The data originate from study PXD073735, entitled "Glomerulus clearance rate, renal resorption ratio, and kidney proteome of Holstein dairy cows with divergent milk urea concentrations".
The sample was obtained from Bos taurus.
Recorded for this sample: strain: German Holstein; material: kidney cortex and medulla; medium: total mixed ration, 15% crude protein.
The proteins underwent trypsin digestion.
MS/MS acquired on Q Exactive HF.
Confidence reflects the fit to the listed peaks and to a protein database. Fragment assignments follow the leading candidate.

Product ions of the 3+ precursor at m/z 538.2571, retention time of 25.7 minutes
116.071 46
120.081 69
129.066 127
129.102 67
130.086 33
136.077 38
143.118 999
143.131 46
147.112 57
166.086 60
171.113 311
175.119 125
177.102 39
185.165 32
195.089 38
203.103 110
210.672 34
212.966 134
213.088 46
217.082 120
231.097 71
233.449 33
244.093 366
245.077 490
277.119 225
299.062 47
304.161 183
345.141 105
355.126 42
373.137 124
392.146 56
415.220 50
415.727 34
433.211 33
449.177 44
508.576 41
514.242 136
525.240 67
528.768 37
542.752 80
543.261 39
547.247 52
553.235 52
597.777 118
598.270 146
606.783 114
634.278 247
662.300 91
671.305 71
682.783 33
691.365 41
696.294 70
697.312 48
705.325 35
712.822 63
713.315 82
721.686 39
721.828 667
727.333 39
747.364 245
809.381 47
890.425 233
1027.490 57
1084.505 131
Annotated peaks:
175.12 → y1
304.16 → y2
547.25 → y4
634.28 → y5
747.36 → y6
890.43 → y7
1027.49 → y8
514.24 → y8++
1084.51 → y9
542.75 → y9++
606.78 → y10++
671.31 → y11++
721.83 → y12++
171.11 → b2
597.78 → y10-H2O++
598.27 → y10-NH3++
662.30 → y11-H2O++
712.82 → y12-H2O++
713.32 → y12-NH3++
705.33 → b7-H2O
143.12 → a2
195.09 → int GH
203.10 → int TE-CO
213.09 → int TE-H2O
231.10 → int TE
244.09 → int NE
355.13 → int NEE-H2O
373.14 → int NEE
Likeliest peptide: AVTEQGHE[+14.0157]LSNEER
ID confidence: probable, 90%
PTMs: methylation on E8
Molecular formula: C65H105N21O27
Calculated monoisotopic mass: 1611.7489 Da
Precursor error: +0.4 ppm
Cleavages seen: 11 of 13